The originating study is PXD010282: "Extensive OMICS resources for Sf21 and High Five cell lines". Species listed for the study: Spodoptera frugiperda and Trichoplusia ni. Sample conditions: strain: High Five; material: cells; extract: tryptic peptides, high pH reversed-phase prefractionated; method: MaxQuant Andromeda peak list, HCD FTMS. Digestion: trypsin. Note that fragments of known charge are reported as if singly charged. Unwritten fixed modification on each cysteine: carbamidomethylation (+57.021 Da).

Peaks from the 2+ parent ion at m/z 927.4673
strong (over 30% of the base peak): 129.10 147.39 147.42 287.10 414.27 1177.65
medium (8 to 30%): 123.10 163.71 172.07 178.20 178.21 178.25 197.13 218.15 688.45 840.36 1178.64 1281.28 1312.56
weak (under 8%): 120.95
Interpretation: NGDFDKYTEELKPVAK, probability 0.90
Calculated mass: 1852.9207 Da | Share of listed intensity explained: 63% | Cleavages seen: 7 of 15 | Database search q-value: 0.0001 | Stretches of unproven order: N1-G2, F4-K6, T8-L11, P13-V14, A15-K16
Fragment ions:
218.15 y2
414.27 y4
1177.65 y10
172.07 b2
287.10 b3
840.36 b7
1312.56 b11
129.10 y1-H2O
197.13 int PV